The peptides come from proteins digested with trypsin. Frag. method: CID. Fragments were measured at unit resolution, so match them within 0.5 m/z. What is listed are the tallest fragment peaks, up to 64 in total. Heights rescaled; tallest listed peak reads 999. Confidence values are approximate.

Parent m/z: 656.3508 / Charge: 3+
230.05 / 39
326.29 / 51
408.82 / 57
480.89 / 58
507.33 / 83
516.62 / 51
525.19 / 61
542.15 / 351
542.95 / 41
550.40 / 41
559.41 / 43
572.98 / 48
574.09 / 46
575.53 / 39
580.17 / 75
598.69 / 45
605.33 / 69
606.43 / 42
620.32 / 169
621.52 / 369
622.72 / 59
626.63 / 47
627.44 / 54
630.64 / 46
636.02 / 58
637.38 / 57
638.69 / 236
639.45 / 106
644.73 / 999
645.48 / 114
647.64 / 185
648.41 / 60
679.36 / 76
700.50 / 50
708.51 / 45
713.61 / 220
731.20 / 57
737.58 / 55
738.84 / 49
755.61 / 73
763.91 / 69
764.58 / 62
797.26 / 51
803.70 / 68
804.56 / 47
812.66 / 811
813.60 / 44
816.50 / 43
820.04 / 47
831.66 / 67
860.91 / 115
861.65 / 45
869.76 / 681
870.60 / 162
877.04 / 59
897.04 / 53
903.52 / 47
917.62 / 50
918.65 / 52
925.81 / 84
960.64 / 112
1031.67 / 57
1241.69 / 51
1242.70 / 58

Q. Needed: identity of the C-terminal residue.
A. R (arginine).

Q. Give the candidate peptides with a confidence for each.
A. QTNPTIAPLAGSHEVYIR
Chance of being right: 99%

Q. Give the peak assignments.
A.
550.40 y4
679.36 y5 +E
816.50 y6 +H
903.52 y7 +S
960.64 y8 +G
1031.67 y9 +A
572.98 y10++ +L
1241.69 y11 +P
621.52 y11++
713.61 y13++ +IA
763.91 y14++ +T
812.66 y15++ +P
869.76 y16++ +N
230.05 b2 +QT
644.73 b13++
897.04 b17++
507.33 y9-H2O++
525.19 b5-NH3
637.38 b6-H2O
542.15 b5 or y15+++
860.91 y16-NH3++ or y16-H2O++

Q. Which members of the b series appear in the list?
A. b2, b13 and b17.

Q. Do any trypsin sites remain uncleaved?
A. No site was missed.